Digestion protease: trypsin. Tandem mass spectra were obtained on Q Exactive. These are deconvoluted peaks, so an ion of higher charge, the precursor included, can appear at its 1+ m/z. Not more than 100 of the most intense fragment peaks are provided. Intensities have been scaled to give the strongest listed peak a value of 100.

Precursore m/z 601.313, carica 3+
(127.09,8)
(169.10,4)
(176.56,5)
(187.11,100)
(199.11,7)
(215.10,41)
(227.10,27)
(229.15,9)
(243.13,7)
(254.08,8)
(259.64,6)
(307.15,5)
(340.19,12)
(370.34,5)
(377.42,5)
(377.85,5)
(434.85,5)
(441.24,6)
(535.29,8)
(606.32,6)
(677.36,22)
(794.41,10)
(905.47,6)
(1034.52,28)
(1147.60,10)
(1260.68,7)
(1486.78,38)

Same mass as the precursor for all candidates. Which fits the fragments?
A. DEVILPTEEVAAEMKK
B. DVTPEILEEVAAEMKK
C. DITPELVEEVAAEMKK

Option B, DVTPEILEEVAAEMKK. Counting the matched b and y ions gives 5 for A, 10 for B and 5 for C.

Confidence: near certain
Fragment matches: y4 = 535.29 | y5 = 606.32 | y6 = 677.36 | y8 = 905.47 | y9 = 1034.52 | y10 = 1147.60 | y11 = 1260.68 | y13 = 1486.78 | y14^2+ = 794.41 | b2 = 215.10 | y4-NH3^2+ = 259.64 | a2 = 187.11 | internal TP = 199.11 | internal PE = 227.10 | internal EI = 243.13 | internal PEI = 340.19